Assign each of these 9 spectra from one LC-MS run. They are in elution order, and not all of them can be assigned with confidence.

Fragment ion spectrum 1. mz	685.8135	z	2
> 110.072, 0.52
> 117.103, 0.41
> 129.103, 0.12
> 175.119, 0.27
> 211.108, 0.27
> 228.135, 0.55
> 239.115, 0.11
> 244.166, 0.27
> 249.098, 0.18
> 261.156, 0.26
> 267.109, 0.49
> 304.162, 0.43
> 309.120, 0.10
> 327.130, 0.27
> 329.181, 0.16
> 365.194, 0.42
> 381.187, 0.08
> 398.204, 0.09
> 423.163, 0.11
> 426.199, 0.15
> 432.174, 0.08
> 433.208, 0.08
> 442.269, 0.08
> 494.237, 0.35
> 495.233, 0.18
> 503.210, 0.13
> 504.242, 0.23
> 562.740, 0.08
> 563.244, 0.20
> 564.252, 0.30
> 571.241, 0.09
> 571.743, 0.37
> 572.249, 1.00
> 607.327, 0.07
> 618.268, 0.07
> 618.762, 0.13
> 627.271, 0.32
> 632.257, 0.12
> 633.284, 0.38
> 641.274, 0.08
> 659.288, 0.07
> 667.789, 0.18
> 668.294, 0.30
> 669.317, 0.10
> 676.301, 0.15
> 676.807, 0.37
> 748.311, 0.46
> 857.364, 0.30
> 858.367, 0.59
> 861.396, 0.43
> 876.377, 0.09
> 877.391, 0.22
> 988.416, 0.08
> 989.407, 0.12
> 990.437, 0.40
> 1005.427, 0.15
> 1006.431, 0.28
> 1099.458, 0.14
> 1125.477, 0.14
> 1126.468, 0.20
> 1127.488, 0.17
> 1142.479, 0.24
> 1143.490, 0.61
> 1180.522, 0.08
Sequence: unidentified
Measured neutral mass: 1369.612 Da

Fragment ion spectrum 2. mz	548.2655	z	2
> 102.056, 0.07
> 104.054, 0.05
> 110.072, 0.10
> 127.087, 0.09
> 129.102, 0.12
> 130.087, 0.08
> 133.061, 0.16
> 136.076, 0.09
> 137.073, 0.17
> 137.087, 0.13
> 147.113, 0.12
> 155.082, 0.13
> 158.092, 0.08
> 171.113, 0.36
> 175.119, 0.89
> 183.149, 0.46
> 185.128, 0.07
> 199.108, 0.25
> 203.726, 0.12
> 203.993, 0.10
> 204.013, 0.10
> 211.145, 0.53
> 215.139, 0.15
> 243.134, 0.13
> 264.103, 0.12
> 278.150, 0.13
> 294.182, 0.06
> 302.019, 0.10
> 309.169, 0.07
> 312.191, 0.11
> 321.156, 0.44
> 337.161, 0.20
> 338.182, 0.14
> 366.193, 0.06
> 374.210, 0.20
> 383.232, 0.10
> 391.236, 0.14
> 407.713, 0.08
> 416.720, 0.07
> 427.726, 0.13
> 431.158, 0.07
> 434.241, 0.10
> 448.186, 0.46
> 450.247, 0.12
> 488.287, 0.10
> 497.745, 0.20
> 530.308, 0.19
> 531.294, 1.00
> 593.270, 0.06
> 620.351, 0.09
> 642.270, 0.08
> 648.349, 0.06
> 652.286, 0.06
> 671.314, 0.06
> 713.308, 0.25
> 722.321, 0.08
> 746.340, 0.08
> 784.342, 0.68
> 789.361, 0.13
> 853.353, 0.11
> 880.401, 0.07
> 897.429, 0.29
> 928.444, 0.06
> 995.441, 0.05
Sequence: TPIAAGHPSMN
How sure: 0.99
PTMs: none; Formula: C46H74N14O15S; Monoisotopic mass: 1094.5179 Da; Matched intensity: 35%; Protein's organism: Homo sapiens; Measured neutral mass: 1094.516 Da; Termini: one end was not made by the enzyme; Order not fixed by the main ion series: G6-H7, P8-S9
Annotated peaks: y1 133.061, y2 264.103, y4 448.186, y6 642.270, y7 713.308, y8 784.342, y9 897.429, y10 2+ 497.745, b2 199.108, b3 312.191, b4 383.232, b7 648.349, b9 2+ 416.720, y4-NH3 431.158, y9-NH3 880.401, b3-H2O 294.182, b9-H2O 2+ 407.713, a2 171.113, a7 620.351, internal AAGH 337.161, immonium M 104.054, immonium H 110.072

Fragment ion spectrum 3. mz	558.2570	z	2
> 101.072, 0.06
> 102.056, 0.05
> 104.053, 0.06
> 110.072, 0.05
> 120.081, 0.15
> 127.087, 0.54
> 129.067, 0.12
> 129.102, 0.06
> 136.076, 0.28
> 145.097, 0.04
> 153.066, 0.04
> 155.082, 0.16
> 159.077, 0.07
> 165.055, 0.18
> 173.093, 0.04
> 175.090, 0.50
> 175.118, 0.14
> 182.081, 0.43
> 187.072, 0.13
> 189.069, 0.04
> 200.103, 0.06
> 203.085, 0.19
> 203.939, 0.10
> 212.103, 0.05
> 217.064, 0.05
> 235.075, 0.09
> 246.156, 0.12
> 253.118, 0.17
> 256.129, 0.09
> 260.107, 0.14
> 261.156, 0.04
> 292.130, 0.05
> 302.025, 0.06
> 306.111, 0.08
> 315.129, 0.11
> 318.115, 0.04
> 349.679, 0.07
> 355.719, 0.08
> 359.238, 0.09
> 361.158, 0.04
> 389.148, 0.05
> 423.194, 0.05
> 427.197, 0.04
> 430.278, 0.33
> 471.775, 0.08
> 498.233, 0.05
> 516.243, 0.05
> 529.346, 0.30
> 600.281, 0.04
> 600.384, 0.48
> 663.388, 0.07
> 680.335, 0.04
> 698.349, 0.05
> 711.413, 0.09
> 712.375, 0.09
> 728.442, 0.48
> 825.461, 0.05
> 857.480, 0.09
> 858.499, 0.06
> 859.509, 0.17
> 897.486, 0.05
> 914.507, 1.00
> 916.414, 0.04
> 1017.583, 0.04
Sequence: AGAGSATLSM[+15.9949]AY
How sure: 0.70
Measured neutral mass: 1114.499 Da
Annotated peaks: y1 182.081, y2 253.118, y5 600.281, y9 916.414, b2 129.067, b3 200.103, b7 516.243, b7-H2O 498.233, b9-H2O 698.349, a2 101.072, immonium M 104.053, immonium Y 136.076

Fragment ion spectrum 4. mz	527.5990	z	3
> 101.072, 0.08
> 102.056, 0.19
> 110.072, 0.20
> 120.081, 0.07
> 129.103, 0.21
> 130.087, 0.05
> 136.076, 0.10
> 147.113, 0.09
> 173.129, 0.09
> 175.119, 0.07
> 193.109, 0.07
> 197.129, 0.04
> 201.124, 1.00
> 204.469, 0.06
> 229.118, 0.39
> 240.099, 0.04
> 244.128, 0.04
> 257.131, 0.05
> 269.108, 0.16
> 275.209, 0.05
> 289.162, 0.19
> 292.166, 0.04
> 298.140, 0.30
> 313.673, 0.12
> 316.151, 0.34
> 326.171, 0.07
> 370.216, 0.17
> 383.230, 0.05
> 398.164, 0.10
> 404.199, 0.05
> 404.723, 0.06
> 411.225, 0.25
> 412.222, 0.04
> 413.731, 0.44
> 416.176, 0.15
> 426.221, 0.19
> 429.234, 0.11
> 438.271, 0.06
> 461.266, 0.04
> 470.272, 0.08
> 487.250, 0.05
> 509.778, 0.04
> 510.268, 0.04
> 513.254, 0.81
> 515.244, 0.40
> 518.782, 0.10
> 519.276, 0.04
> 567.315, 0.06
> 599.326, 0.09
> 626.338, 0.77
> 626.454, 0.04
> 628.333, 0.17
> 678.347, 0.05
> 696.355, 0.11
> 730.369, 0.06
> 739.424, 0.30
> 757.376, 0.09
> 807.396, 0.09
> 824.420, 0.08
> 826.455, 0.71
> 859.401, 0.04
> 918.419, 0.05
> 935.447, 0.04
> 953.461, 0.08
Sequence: HMFVLEQEEYKK
How sure: 0.99
PTMs: none; Formula: C72H109N17O21S; Monoisotopic mass: 1579.7705 Da; Matched intensity: 27%; Measured neutral mass: 1579.775 Da; Termini: one end was not made by the enzyme; Order not fixed by the main ion series: H1-M2
Annotated peaks: y1 147.113, y2 275.209, y3 438.271, y4 567.315, y5 696.355, y6 824.420, y7 953.461, b2 269.108, b3 416.176, b4 515.244, b5 628.333, b6 757.376, y1-H2O 129.103, y1-NH3 130.087, y5-H2O 678.347, y6-NH3 807.396, y6-NH3 2+ 404.199, y7-H2O 935.447, b3-H2O 398.164, a4 487.250, immonium Q 101.072, immonium E 102.056, immonium H 110.072, immonium F 120.081, immonium Y 136.076

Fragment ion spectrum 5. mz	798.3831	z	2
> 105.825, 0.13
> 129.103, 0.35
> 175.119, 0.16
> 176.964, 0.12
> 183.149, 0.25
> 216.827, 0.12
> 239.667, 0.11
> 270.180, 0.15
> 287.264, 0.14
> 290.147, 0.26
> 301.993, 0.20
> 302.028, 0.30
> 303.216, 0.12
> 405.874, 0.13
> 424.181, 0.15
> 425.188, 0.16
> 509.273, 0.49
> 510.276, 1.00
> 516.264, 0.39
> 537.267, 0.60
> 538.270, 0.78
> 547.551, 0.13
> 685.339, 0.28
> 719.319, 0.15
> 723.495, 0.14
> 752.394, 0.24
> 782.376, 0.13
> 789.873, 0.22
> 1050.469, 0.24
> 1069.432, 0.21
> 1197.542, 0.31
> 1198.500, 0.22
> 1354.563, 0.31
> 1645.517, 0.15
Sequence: LGVEFDETTADDRK
How sure: 0.60
Other candidates: KLGVEFDETTADDR [0.20]
The fragments do not clearly separate these candidates.
Measured neutral mass: 1594.752 Da
Annotated peaks, assuming the first: y2 303.216, y9 1050.469, y10 1197.542, b3 270.180, y1-H2O 129.103, prec-NH3 2+ 789.873

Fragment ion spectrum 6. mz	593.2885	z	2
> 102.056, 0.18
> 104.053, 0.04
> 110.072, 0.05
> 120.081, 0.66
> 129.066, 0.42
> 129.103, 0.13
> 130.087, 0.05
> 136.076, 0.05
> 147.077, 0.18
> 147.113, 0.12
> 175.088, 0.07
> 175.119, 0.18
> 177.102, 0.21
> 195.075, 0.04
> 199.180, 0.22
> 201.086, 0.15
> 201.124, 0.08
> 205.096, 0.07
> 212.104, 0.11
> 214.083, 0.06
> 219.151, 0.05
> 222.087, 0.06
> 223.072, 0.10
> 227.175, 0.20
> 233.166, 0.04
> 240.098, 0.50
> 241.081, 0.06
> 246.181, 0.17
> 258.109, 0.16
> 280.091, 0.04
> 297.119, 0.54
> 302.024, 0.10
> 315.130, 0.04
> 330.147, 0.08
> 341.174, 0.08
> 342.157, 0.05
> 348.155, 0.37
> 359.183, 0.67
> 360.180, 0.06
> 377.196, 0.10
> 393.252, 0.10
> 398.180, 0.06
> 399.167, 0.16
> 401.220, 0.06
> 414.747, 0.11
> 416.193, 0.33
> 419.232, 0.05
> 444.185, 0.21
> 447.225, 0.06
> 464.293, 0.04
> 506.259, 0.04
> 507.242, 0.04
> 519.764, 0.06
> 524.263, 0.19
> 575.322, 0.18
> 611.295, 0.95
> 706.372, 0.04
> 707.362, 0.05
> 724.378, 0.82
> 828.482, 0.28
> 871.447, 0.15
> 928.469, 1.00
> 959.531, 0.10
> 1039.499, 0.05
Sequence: EQGFLSFW[+15.9949]R
How sure: 0.90
PTMs: oxidation on W8; Formula: C56H76N14O15; Monoisotopic mass: 1184.5615 Da; Matched intensity: 59%; Protein's organism: Homo sapiens; Measured neutral mass: 1184.562 Da; Order not fixed by the main ion series: E1-Q2
Annotated peaks: y1 175.119, y2 377.196, y3 524.263, y4 611.295, y5 724.378, y6 871.447, y7 928.469, b2 258.109, b3 315.130, y2-H2O 359.183, y5-H2O 706.372, y8-NH3 1039.499, y8-H2O 2+ 519.764, b2-H2O 240.098, b2-NH3 241.081, b3-H2O 297.119, b4-H2O 444.185, a1 102.056, internal GF-CO 177.102, internal LS 201.124, internal GF 205.096, immonium F 120.081

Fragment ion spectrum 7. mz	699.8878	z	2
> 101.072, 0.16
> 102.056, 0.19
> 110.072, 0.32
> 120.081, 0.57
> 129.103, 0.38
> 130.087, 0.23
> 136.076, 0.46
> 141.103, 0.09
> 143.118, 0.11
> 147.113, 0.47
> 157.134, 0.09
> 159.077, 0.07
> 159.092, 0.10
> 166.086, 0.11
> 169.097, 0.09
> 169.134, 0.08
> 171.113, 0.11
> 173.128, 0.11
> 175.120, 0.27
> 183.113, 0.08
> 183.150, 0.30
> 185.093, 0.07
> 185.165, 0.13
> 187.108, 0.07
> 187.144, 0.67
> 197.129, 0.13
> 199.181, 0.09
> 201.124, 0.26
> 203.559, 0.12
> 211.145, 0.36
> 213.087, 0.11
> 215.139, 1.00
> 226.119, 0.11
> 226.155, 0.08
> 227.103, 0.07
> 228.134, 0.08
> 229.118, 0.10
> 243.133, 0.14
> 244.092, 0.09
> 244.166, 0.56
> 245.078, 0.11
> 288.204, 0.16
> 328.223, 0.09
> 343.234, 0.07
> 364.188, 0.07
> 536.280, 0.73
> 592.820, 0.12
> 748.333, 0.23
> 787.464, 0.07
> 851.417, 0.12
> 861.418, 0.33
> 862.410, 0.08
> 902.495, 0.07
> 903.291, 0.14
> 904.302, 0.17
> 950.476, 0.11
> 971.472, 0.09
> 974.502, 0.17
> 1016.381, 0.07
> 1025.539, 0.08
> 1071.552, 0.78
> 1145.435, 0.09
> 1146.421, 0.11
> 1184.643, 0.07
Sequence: TIIPLIS[+27.9949]QC[+57.0215]TPK
How sure: 0.55
Other candidates: TIIPLISQC[+57.0215]T[+27.9949]PK [0.30]
Same sequence; the site is what is uncertain.
Protein's organism: Homo sapiens; Measured neutral mass: 1397.761 Da
Annotated peaks, assuming the first: y1 147.113, y2 244.166, y6 748.333, y7 861.418, y8 974.502, y9 1071.552, y9 2+ 536.280, y10 1184.643, y10 2+ 592.820, b2 215.139, b3 328.223, y1-H2O 129.103, y1-NH3 130.087, y2-H2O 226.155, b2-H2O 197.129, a2 187.144, internal IP-CO 183.150, internal IS[+27.9949]-CO 201.124, internal IP 211.145, internal IS[+27.9949] 229.118, internal S[+27.9949]Q 244.092, immonium Q 101.072

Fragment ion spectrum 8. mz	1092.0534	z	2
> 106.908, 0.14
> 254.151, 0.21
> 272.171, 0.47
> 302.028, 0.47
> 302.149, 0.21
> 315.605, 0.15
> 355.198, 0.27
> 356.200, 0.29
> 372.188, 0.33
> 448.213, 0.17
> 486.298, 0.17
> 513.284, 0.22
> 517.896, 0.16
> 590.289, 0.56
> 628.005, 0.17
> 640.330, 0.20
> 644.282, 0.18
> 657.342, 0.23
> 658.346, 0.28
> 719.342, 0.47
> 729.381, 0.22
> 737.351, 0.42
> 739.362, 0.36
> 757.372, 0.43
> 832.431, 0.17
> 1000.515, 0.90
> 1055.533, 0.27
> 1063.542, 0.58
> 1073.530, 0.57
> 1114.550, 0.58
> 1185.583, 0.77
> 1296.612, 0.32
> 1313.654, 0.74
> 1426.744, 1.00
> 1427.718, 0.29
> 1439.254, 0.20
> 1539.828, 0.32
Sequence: GTLEDQIIQANPALEAFGN[-17.0265]AK
How sure: 0.70
Measured neutral mass: 2182.092 Da
Annotated peaks: y4 372.188, y6 590.289, y7 719.342, y8 832.431, y10 1000.515, y11 1114.550, y12 1185.583, y13 1313.654, y14 1426.744, y15 1539.828, y20 2+ 1063.542, b6 644.282, b7 757.372, y13-NH3 1296.612, b3-H2O 254.151, b7-H2O 739.362, a7 729.381

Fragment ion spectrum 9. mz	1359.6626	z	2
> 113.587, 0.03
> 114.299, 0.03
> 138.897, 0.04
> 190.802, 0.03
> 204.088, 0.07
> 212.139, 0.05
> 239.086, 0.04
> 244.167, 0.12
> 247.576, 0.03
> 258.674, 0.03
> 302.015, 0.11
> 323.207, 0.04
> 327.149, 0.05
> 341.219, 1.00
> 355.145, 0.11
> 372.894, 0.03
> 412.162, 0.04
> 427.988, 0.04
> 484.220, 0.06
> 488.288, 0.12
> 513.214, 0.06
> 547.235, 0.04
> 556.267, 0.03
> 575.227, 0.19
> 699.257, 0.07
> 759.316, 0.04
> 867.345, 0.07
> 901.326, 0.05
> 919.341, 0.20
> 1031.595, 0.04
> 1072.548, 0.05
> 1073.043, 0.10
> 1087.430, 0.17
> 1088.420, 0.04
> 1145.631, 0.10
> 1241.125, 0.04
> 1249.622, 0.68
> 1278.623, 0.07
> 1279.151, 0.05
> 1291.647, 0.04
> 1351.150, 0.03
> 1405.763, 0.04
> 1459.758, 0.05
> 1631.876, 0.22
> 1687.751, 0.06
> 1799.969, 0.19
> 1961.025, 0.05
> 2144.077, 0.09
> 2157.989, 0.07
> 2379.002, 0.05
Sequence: YGPPC[+57.0215]PSC[+57.0215]PAPEFLGGPSVFLFPPK
How sure: 0.90
PTMs: carbamidomethylation on C5 and carbamidomethylation on C8; Formula: C129H184N28O33S2; Monoisotopic mass: 2717.3022 Da; Matched intensity: 77%; Protein's organism: Homo sapiens; Measured neutral mass: 2717.311 Da; Order not fixed by the main ion series: Y1-G2, P3-C5, P6-S7, P9-A10, P11-E12, F13-L14, P17-L21, P24-K25
Annotated peaks: y2 244.167, y3 341.219, y4 488.288, y9 1031.595, y11 1145.631, y13 1405.763, y15 1631.876, y17 1799.969, y20 2144.077, y20 2+ 1072.548, y23 2+ 1249.622, b5 575.227, b7 759.316, b8 919.341, b10 1087.430, b16 1687.751, y3-H2O 323.207, y23-NH3 2+ 1241.125, b8-H2O 901.326, a5 547.235, prec-NH3 2+ 1351.150, internal PPC[+57.0215] 355.145, internal GPPC[+57.0215] 412.162, internal PSC[+57.0215]PA 513.214, internal PPC[+57.0215]PSC[+57.0215] 699.257, y20 2+ M+1 1073.043

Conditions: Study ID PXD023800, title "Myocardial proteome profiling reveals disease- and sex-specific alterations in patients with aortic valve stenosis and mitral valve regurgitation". The sample was sourced from Homo sapiens. Left ventricular myocardial biopsies from patients with aortic valve stenosis, mitral valve regurgitation and healthy donor hearts were profiled by label-free proteomics to find disease- and sex-specific protein changes. Individual samples were measured on an Orbitrap Fusion, and a pooled reference peptide mix from all groups was measured on a Q Exactive HF-X. The sample was digested using trypsin. The data were collected using HCD fragmentation.